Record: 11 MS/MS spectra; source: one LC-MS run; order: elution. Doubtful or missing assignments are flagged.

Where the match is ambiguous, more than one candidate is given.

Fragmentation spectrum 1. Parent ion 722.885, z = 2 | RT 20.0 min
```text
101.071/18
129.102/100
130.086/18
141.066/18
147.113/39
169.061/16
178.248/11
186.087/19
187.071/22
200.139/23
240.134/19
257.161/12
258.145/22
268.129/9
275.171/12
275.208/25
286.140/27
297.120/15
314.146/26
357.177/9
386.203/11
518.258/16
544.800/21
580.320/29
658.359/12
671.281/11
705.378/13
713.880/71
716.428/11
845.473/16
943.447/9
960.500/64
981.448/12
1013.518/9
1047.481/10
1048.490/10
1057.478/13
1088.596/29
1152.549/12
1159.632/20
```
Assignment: EGVAKDEAE[Methyl]NLKK
Match confidence: probable
Peak identities:
```text
101.071/18 <n/a>
129.102/100 <y1-H2O+>
130.086/18 <y1-NH3+>
141.066/18 <n/a>
147.113/39 <y1+>
169.061/16 <b2-H2O+>
178.248/11 <n/a>
186.087/19 <n/a>
187.071/22 <b2+>
200.139/23 <AK internal>
240.134/19 <n/a>
257.161/12 <n/a>
258.145/22 <a3+>
268.129/9 <b3-H2O+>
275.171/12 <n/a>
275.208/25 <y2+>
286.140/27 <b3+>
297.120/15 <n/a>
314.146/26 <n/a>
357.177/9 <b4+>
386.203/11 <n/a>
518.258/16 <n/a>
544.800/21 <y9++>
580.320/29 <y10++>
658.359/12 <y12++>
671.281/11 <n/a>
705.378/13 <n/a>
713.880/71 <prec-H2O++>
716.428/11 <y6+>
845.473/16 <y7+>
943.447/9 <n/a>
960.500/64 <y8+>
981.448/12 <n/a>
1013.518/9 <n/a>
1047.481/10 <n/a>
1048.490/10 <n/a>
1057.478/13 <b10+>
1088.596/29 <y9+>
1152.549/12 <b11-H2O+>
1159.632/20 <y10+>
```

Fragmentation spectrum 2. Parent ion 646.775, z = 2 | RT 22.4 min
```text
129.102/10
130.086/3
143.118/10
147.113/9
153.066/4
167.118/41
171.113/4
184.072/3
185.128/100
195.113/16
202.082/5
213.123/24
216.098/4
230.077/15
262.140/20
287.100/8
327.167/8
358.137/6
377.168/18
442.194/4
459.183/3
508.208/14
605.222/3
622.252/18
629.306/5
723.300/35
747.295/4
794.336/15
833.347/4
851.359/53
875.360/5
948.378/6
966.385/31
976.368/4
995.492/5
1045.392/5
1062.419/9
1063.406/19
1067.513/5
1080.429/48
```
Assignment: [Acetyl]-GLNDGATNMDDK
Match confidence: possible
Peak identities:
```text
129.102/10 <y1-H2O+>
130.086/3 <y1-NH3+>
143.118/10 <n/a>
147.113/9 <y1+>
153.066/4 <n/a>
167.118/41 <n/a>
171.113/4 <n/a>
184.072/3 <n/a>
185.128/100 <a2+>
195.113/16 <b2-H2O+>
202.082/5 <ND-CO internal>
213.123/24 <b2+>
216.098/4 <TN internal>
230.077/15 <ND internal>
262.140/20 <y2+>
287.100/8 <NDG internal>
327.167/8 <b3+>
358.137/6 <NDGA internal>
377.168/18 <y3+>
442.194/4 <b4+>
459.183/3 <n/a>
508.208/14 <y4+>
605.222/3 <y5-NH3+>
622.252/18 <y5+>
629.306/5 <n/a>
723.300/35 <y6+>
747.295/4 <n/a>
794.336/15 <y7+>
833.347/4 <y8-H2O+>
851.359/53 <y8+>
875.360/5 <n/a>
948.378/6 <y9-H2O+>
966.385/31 <y9+>
976.368/4 <n/a>
995.492/5 <n/a>
1045.392/5 <n/a>
1062.419/9 <y10-H2O+>
1063.406/19 <y10-NH3+>
1067.513/5 <n/a>
1080.429/48 <y10+>
```

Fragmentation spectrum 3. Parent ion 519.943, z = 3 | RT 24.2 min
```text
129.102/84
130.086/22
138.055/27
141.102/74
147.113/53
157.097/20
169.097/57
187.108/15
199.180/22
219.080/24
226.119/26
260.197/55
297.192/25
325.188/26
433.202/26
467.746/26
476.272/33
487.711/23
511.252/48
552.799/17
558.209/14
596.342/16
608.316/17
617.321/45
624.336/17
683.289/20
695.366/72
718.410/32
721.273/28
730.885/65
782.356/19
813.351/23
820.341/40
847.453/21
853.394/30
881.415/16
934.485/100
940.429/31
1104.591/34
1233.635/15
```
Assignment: PAGVEGISENKSELK
Match confidence: confident
Peak identities:
```text
129.102/84 <y1-H2O+>
130.086/22 <y1-NH3+>
138.055/27 <n/a>
141.102/74 <a2+>
147.113/53 <y1+>
157.097/20 <GV internal>
169.097/57 <b2+>
187.108/15 <n/a>
199.180/22 <n/a>
219.080/24 <n/a>
226.119/26 <b3+>
260.197/55 <y2+>
297.192/25 <a4+>
325.188/26 <b4+>
433.202/26 <n/a>
467.746/26 <y8++>
476.272/33 <y4+>
487.711/23 <n/a>
511.252/48 <b6+>
552.799/17 <y10++>
558.209/14 <n/a>
596.342/16 <a7+>
608.316/17 <y11-H2O++>
617.321/45 <y11++>
624.336/17 <b7+>
683.289/20 <n/a>
695.366/72 <y13++>
718.410/32 <y6+>
721.273/28 <n/a>
730.885/65 <y14++>
782.356/19 <n/a>
813.351/23 <n/a>
820.341/40 <n/a>
847.453/21 <y7+>
853.394/30 <n/a>
881.415/16 <n/a>
934.485/100 <y8+>
940.429/31 <n/a>
1104.591/34 <y10+>
1233.635/15 <y11+>
```

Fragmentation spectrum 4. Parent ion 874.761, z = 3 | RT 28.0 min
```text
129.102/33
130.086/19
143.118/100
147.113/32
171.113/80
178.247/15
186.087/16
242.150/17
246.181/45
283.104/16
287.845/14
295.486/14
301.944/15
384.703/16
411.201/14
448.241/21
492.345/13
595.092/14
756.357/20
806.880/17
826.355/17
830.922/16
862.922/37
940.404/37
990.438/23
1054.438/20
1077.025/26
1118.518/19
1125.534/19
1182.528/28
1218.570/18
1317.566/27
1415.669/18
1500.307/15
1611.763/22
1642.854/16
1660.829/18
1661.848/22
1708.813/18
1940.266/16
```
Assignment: AVANNGGNTVITTNLKDNM[Oxidation]TESDVK
Match confidence: probable
Peak identities:
```text
129.102/33 <y1-H2O+>
130.086/19 <y1-NH3+>
143.118/100 <a2+>
147.113/32 <y1+>
171.113/80 <b2+>
178.247/15 <n/a>
186.087/16 <AN internal>
242.150/17 <b3+>
246.181/45 <y2+>
283.104/16 <n/a>
287.845/14 <n/a>
295.486/14 <n/a>
301.944/15 <n/a>
384.703/16 <n/a>
411.201/14 <n/a>
448.241/21 <y4+>
492.345/13 <n/a>
595.092/14 <n/a>
756.357/20 <n/a>
806.880/17 <n/a>
826.355/17 <n/a>
830.922/16 <y15-CH4SO++>
862.922/37 <y15++>
940.404/37 <n/a>
990.438/23 <y9-CH4SO+>
1054.438/20 <y9+>
1077.025/26 <y20++>
1118.518/19 <n/a>
1125.534/19 <y21-NH3++>
1182.528/28 <y10+>
1218.570/18 <n/a>
1317.566/27 <n/a>
1415.669/18 <n/a>
1500.307/15 <n/a>
1611.763/22 <y14+>
1642.854/16 <n/a>
1660.829/18 <y15-CH4SO+>
1661.848/22 <n/a>
1708.813/18 <n/a>
1940.266/16 <n/a>
```

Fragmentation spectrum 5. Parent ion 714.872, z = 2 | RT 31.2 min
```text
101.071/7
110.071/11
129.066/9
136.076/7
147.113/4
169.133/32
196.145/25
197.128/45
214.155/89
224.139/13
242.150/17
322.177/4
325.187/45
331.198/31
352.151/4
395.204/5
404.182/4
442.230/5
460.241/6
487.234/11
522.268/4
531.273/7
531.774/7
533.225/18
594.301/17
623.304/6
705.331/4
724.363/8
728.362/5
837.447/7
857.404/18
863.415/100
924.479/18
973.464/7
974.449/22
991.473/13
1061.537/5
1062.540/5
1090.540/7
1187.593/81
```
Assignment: QIPVQPE[Methyl]YEPSK
Match confidence: probable
Peak identities:
```text
101.071/7 <a1+>
110.071/11 <n/a>
129.066/9 <n/a>
136.076/7 <Y immonium>
147.113/4 <y1+>
169.133/32 <PV-CO internal>
196.145/25 <n/a>
197.128/45 <PV internal>
214.155/89 <a2+>
224.139/13 <b2-H2O+>
242.150/17 <b2+>
322.177/4 <b3-NH3+>
325.187/45 <PVQ internal>
331.198/31 <y3+>
352.151/4 <n/a>
395.204/5 <n/a>
404.182/4 <PE[Methyl]Y internal>
442.230/5 <y4-H2O+>
460.241/6 <y4+>
487.234/11 <y8-H2O++>
522.268/4 <n/a>
531.273/7 <n/a>
531.774/7 <n/a>
533.225/18 <PE[Methyl]YE internal>
594.301/17 <y10++>
623.304/6 <y5+>
705.331/4 <n/a>
724.363/8 <n/a>
728.362/5 <PVQPE[Methyl]Y internal>
837.447/7 <n/a>
857.404/18 <n/a>
863.415/100 <y7+>
924.479/18 <n/a>
973.464/7 <y8-H2O+>
974.449/22 <y8-NH3+>
991.473/13 <y8+>
1061.537/5 <n/a>
1062.540/5 <n/a>
1090.540/7 <y9+>
1187.593/81 <y10+>
```

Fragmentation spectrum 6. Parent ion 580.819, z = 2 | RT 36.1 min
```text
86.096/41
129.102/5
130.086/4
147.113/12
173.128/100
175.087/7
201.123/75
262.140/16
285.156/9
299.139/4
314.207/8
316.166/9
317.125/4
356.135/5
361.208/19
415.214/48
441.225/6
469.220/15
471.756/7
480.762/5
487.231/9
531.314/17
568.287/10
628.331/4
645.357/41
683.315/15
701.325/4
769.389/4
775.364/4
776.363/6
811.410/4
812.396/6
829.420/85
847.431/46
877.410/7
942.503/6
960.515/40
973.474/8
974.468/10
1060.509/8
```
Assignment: SLIW[Oxidation]NGIVDK
Match confidence: probable
Peak identities:
```text
86.096/41 <L/I immonium>
129.102/5 <y1-H2O+>
130.086/4 <y1-NH3+>
147.113/12 <y1+>
173.128/100 <a2+>
175.087/7 <n/a>
201.123/75 <b2+>
262.140/16 <y2+>
285.156/9 <NGI internal>
299.139/4 <n/a>
314.207/8 <b3+>
316.166/9 <IW[Oxidation] internal>
317.125/4 <W[Oxidation]N internal>
356.135/5 <n/a>
361.208/19 <y3+>
415.214/48 <y7-H2O++>
441.225/6 <n/a>
469.220/15 <n/a>
471.756/7 <y8-H2O++>
480.762/5 <y8++>
487.231/9 <IW[Oxidation]NG internal>
531.314/17 <y5+>
568.287/10 <n/a>
628.331/4 <y6-NH3+>
645.357/41 <y6+>
683.315/15 <n/a>
701.325/4 <n/a>
769.389/4 <n/a>
775.364/4 <n/a>
776.363/6 <n/a>
811.410/4 <n/a>
812.396/6 <n/a>
829.420/85 <y7-H2O+>
847.431/46 <y7+>
877.410/7 <n/a>
942.503/6 <y8-H2O+>
960.515/40 <y8+>
973.474/8 <n/a>
974.468/10 <n/a>
1060.509/8 <n/a>
```

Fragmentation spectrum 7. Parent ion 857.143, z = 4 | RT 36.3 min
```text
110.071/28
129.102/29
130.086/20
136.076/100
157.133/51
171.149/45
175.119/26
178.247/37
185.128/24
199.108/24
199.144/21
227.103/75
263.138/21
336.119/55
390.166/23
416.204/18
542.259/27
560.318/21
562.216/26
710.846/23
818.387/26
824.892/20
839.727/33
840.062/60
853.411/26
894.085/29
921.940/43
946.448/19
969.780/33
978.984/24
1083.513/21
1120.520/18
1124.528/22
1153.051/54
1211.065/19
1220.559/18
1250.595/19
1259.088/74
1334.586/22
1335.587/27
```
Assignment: AIYGDPEYPDGYEIHGIDISHHQGNVNW[Oxidation]GR
Match confidence: unlikely
Peak identities:
```text
110.071/28 <H immonium>
129.102/29 <n/a>
130.086/20 <n/a>
136.076/100 <Y immonium>
157.133/51 <a2+>
171.149/45 <n/a>
175.119/26 <y1+>
178.247/37 <n/a>
185.128/24 <b2+>
199.108/24 <PE-CO internal>
199.144/21 <n/a>
227.103/75 <PE internal>
263.138/21 <n/a>
336.119/55 <YGD internal>
390.166/23 <PEY internal>
416.204/18 <y3-H2O+>
542.259/27 <y9++>
560.318/21 <n/a>
562.216/26 <PDGYE internal>
710.846/23 <y12++>
818.387/26 <y7+>
824.892/20 <y14++>
839.727/33 <y22+++>
840.062/60 <y22+++ isotope>
853.411/26 <y15++>
894.085/29 <y23+++>
921.940/43 <y16++>
946.448/19 <y8+>
969.780/33 <n/a>
978.984/24 <n/a>
1083.513/21 <y9+>
1120.520/18 <n/a>
1124.528/22 <y19++>
1153.051/54 <y20++>
1211.065/19 <n/a>
1220.559/18 <y10+>
1250.595/19 <n/a>
1259.088/74 <y22++>
1334.586/22 <n/a>
1335.587/27 <n/a>
```

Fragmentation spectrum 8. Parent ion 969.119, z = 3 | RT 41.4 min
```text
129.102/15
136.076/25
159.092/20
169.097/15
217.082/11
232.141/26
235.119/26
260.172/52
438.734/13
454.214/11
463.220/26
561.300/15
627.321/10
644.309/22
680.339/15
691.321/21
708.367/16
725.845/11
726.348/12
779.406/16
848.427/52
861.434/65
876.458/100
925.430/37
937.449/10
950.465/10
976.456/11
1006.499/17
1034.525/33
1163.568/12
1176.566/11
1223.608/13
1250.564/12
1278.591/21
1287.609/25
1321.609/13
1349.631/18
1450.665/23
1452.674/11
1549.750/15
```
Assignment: WTTPHTIESGLNSETDEGTPAFSVDGR as its M+1 isotope
Match confidence: possible
Peak identities:
```text
129.102/15 <n/a>
136.076/25 <n/a>
159.092/20 <W immonium>
169.097/15 <n/a>
217.082/11 <n/a>
232.141/26 <y2+>
235.119/26 <n/a>
260.172/52 <n/a>
438.734/13 <n/a>
454.214/11 <n/a>
463.220/26 <n/a>
561.300/15 <n/a>
627.321/10 <n/a>
644.309/22 <n/a>
680.339/15 <y6+>
691.321/21 <n/a>
708.367/16 <n/a>
725.845/11 <n/a>
726.348/12 <n/a>
779.406/16 <n/a>
848.427/52 <y8+>
861.434/65 <n/a>
876.458/100 <n/a>
925.430/37 <n/a>
937.449/10 <n/a>
950.465/10 <n/a>
976.456/11 <n/a>
1006.499/17 <y10+>
1034.525/33 <n/a>
1163.568/12 <n/a>
1176.566/11 <n/a>
1223.608/13 <b11+>
1250.564/12 <y12+>
1278.591/21 <n/a>
1287.609/25 <n/a>
1321.609/13 <n/a>
1349.631/18 <n/a>
1450.665/23 <n/a>
1452.674/11 <prec++>
1549.750/15 <n/a>
```

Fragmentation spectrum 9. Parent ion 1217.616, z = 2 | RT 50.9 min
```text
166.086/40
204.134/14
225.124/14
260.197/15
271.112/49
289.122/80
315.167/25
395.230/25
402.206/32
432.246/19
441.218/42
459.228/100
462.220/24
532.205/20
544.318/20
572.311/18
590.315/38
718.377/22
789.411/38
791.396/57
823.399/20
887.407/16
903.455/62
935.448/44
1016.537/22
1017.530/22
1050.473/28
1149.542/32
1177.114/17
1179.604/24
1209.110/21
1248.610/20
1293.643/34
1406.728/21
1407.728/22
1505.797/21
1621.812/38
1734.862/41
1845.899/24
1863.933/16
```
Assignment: [Acetyl]-VM[Oxidation]LGIQGGDVLNYINAQKEEGK
Match confidence: probable
Peak identities:
```text
166.086/40 <n/a>
204.134/14 <y2+>
225.124/14 <b2-CH4SO+>
260.197/15 <n/a>
271.112/49 <b2-H2O+>
289.122/80 <b2+>
315.167/25 <y3-H2O+>
395.230/25 <b4-CH4SO+>
402.206/32 <b3+>
432.246/19 <n/a>
441.218/42 <b4-H2O+>
459.228/100 <b4+>
462.220/24 <y4+>
532.205/20 <n/a>
544.318/20 <a5+>
572.311/18 <b5+>
590.315/38 <y5+>
718.377/22 <y6+>
789.411/38 <y7+>
791.396/57 <n/a>
823.399/20 <n/a>
887.407/16 <n/a>
903.455/62 <y8+>
935.448/44 <n/a>
1016.537/22 <y9+>
1017.530/22 <n/a>
1050.473/28 <n/a>
1149.542/32 <n/a>
1177.114/17 <n/a>
1179.604/24 <y10+>
1209.110/21 <prec-NH3++>
1248.610/20 <n/a>
1293.643/34 <y11+>
1406.728/21 <y12+>
1407.728/22 <y12+ isotope>
1505.797/21 <y13+>
1621.812/38 <n/a>
1734.862/41 <y16+>
1845.899/24 <y17-NH3+>
1863.933/16 <n/a>
```

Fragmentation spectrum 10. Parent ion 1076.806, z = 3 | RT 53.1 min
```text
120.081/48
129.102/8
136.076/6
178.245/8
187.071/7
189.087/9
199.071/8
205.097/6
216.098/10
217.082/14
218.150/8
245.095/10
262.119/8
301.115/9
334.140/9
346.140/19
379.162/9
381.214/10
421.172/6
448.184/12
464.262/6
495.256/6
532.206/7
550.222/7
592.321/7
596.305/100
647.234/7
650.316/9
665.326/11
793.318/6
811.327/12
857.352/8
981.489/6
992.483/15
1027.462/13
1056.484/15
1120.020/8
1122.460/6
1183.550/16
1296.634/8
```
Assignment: DTFGENFIGVGIHQFNQSDPMFC[Trioxidation]TNYAK
Match confidence: unlikely
Peak identities:
```text
120.081/48 <F immonium>
129.102/8 <y1-H2O+>
136.076/6 <Y immonium>
178.245/8 <n/a>
187.071/7 <GE internal>
189.087/9 <a2+>
199.071/8 <b2-H2O+>
205.097/6 <FG internal>
216.098/10 <QS internal>
217.082/14 <b2+>
218.150/8 <y2+>
245.095/10 <n/a>
262.119/8 <NF internal>
301.115/9 <GEN internal>
334.140/9 <FGE internal>
346.140/19 <b3-H2O+>
379.162/9 <TNY internal>
381.214/10 <y3+>
421.172/6 <b4+>
448.184/12 <FGEN internal>
464.262/6 <n/a>
495.256/6 <y4+>
532.206/7 <b5-H2O+>
550.222/7 <n/a>
592.321/7 <n/a>
596.305/100 <y5+>
647.234/7 <b6-NH3+>
650.316/9 <n/a>
665.326/11 <n/a>
793.318/6 <b7-H2O+>
811.327/12 <b7+>
857.352/8 <y14++>
981.489/6 <n/a>
992.483/15 <n/a>
1027.462/13 <n/a>
1056.484/15 <n/a>
1120.020/8 <n/a>
1122.460/6 <y9+>
1183.550/16 <n/a>
1296.634/8 <n/a>
```

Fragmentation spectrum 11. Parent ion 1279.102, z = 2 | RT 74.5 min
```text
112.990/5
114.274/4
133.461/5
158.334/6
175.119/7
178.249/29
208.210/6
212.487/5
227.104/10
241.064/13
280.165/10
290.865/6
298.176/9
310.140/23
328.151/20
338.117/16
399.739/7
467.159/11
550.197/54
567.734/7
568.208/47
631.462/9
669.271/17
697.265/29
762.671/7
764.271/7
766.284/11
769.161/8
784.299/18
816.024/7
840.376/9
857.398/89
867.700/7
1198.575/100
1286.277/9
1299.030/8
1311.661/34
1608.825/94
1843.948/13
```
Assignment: C[Pyro-carbamidomethyl]PPETFSFPSLLPMIPGMYAYR
Match confidence: possible
Peak identities:
```text
112.990/5 <n/a>
114.274/4 <n/a>
133.461/5 <n/a>
158.334/6 <n/a>
175.119/7 <y1+>
178.249/29 <n/a>
208.210/6 <n/a>
212.487/5 <n/a>
227.104/10 <PE internal>
241.064/13 <b2+>
280.165/10 <PSL-H2O internal>
290.865/6 <n/a>
298.176/9 <PSL internal>
310.140/23 <PET-H2O internal>
328.151/20 <PET internal>
338.117/16 <b3+>
399.739/7 <n/a>
467.159/11 <b4+>
550.197/54 <b5-H2O+>
567.734/7 <n/a>
568.208/47 <b5+>
631.462/9 <n/a>
669.271/17 <n/a>
697.265/29 <b6-H2O+>
762.671/7 <n/a>
764.271/7 <n/a>
766.284/11 <n/a>
769.161/8 <n/a>
784.299/18 <b7-H2O+>
816.024/7 <n/a>
840.376/9 <y7-NH3+>
857.398/89 <y7+>
867.700/7 <n/a>
1198.575/100 <y10+>
1286.277/9 <n/a>
1299.030/8 <n/a>
1311.661/34 <y11+>
1608.825/94 <y14+>
1843.948/13 <n/a>
```

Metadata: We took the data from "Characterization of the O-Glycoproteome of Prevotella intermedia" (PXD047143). The specimen is from Prevotella intermedia ATCC 25611 = DSM 20706. The sample: strain: ATCC 25611. Digestion of the proteins employed trypsin. The mass spectrometer used for acquisition was Orbitrap Fusion Lumos.